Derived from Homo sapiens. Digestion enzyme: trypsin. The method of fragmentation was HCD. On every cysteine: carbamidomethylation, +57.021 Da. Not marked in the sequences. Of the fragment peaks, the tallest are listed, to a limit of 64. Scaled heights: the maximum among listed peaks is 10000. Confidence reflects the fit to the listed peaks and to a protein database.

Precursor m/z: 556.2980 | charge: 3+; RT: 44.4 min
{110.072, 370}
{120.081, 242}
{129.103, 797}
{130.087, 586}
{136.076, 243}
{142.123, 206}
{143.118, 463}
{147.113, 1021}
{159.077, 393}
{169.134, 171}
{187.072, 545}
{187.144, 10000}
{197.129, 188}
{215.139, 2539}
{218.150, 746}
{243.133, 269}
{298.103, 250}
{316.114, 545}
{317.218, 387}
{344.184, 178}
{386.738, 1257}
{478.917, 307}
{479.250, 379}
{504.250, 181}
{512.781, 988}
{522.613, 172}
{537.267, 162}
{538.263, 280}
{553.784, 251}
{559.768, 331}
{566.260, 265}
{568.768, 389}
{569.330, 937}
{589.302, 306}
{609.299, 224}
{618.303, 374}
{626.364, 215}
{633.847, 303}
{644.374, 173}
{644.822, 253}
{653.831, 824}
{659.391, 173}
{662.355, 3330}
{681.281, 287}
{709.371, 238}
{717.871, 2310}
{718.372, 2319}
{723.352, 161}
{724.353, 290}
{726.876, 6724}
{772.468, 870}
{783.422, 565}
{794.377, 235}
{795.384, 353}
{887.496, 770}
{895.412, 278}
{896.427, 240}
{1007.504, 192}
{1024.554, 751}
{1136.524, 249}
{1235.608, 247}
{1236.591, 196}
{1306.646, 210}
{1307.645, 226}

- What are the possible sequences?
  TLEGELHDLRGQ[+0.9840]VAK (prob. 0.99)

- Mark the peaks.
  110.072,immonium H
129.103,y1-H2O+
130.087,y1-NH3+
147.113,y1+
159.077,internal EG-CO
187.072,internal EG
187.144,a2+
197.129,b2-H2O+
215.139,b2+
218.150,y2+
243.133,internal LE
298.103,internal EGE-H2O
316.114,internal EGE
317.218,y3+
344.184,b3+
386.738,y7++
512.781,y9++
522.613,y14+++
633.847,y11++
659.391,y6+
662.355,y12++
717.871,y13-H2O++
718.372,y13-H2O++ isotope
726.876,y13++
772.468,y7+
783.422,y14++
887.496,y8+
895.412,b8+
1024.554,y9+